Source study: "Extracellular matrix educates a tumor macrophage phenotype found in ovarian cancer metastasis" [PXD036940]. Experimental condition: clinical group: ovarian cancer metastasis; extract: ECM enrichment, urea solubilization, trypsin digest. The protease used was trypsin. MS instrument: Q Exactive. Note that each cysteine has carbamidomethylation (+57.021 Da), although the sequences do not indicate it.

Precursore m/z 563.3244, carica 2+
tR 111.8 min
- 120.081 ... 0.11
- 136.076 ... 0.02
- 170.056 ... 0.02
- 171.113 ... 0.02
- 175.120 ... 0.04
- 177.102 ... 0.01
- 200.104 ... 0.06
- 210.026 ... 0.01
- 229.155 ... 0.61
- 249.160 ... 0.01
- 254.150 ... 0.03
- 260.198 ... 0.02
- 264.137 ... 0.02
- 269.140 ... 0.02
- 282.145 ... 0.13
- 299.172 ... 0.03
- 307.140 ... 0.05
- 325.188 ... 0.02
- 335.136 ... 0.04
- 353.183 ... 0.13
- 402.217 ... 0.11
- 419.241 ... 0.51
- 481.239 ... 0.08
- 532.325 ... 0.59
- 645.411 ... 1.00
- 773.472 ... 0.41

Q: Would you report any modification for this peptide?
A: Yes, it has cyclisation to pyroglutamate on the N-terminus.

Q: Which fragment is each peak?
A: 120.081: imm. F | 171.113: int(AV) | 175.120: y1 | 200.104: int(AQ) | 254.150: a3 | 264.137: b3-H2O | 282.145: b3 | 299.172: int(VAQ) | 325.188: a4 | 353.183: b4 | 402.217: y3-NH3 | 419.241: y3 | 481.239: b5 | 532.325: y4 | 645.411: y5 | 773.472: y6

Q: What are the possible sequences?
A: (pyro)-QAVAQILPFR
Estimated confidence: 0.99
Runners-up: none close

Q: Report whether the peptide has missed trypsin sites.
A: No site was missed.